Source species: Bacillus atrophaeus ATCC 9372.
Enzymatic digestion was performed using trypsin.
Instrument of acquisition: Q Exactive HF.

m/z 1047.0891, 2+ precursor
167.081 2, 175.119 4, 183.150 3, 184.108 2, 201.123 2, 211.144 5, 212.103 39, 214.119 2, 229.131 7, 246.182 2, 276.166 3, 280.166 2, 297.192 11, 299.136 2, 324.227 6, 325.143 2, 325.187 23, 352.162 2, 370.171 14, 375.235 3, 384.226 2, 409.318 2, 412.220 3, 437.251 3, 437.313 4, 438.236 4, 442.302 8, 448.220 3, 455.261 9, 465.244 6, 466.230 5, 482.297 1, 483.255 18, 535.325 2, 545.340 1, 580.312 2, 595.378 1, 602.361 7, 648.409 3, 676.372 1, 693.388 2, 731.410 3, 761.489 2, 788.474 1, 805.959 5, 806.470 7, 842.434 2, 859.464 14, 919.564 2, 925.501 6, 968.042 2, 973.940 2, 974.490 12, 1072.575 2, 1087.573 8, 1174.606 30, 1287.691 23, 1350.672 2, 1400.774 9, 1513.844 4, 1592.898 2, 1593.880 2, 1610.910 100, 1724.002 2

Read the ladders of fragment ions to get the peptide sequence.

With a charge of 2+, the precursor at m/z 1047.0891 amounts to 2092.164 Da as a neutral molecule.

Beginning at water plus a proton (19.018), read the y ions from the C-terminus:
y1 175.119: +156.101 = R
y2 276.166: +101.047 = T
y3 375.235: +99.069 = V
y5 545.340: +170.105 = tentatively A + V, or G + L/I, order unknown
y6 602.361: +57.021 = G
y7 731.410: +129.049 = E
y8 859.464: +128.054 = Q
y9 974.490: +115.026 = D
y10 1087.573: +113.083 = L/I
y11 1174.606: +87.033 = S
y12 1287.691: +113.085 = L/I
y13 1400.774: +113.083 = L/I
y14 1513.844: +113.070 = L/I
y15 1610.910: +97.066 = P
y16 1724.002: +113.092 = L/I
Spacing between the final y ion and MH+: 369.17 = an unassigned stretch

b series | from N-terminus | start H+ (1.007):
b? 370.171: +369.164 = an unassigned stretch
b? 483.255: +113.084 = L/I
b? 580.312: +97.057 = P
b? 693.388: +113.076 = L/I
b? 806.470: +113.082 = L/I
b? 919.564: +113.094 = L/I

Sequence with mass gaps: (369.164 Da)LPLLLSLDQEG(170.105 Da)VTR. Mass does not tell L from I, so L stands for either.

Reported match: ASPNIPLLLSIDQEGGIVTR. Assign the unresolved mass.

369.164 Da is ASPN, whose residues add up to 369.165.
170.105 Da is GI, whose residues add up to 170.106.
The peptide's calculated mass is 2092.153 Da.

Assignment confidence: 0.99
Peak assignments: 175.119 = y1, 183.150 = int(IP-CO), 184.108 = int(PN-CO), 201.123 = int(LS), 211.144 = int(IP), 212.103 = int(PN), 276.166 = y2, 299.136 = int(SPN), 324.227 = int(IPL), 325.187 = int(PNI), 352.162 = b4-H2O, 370.171 = b4, 375.235 = y3, 412.220 = int(SPNI), 437.313 = int(IPLL), 455.261 = a5, 465.244 = b5-H2O, 466.230 = b5-NH3, 483.255 = b5, 535.325 = int(PNIPL), 545.340 = y5, 580.312 = b6, 602.361 = y6, 648.409 = int(PNIPLL), 676.372 = b7-NH3, 693.388 = b7, 731.410 = y7, 788.474 = b8-H2O, 805.959 = y15++, 806.470 = b8, 842.434 = y8-NH3, 859.464 = y8, 919.564 = b9, 968.042 = y18++, 974.490 = y9, 1087.573 = y10, 1174.606 = y11, 1287.691 = y12, 1400.774 = y13, 1513.844 = y14, 1592.898 = y15-H2O, 1593.880 = y15-NH3, 1610.910 = y15, 1724.002 = y16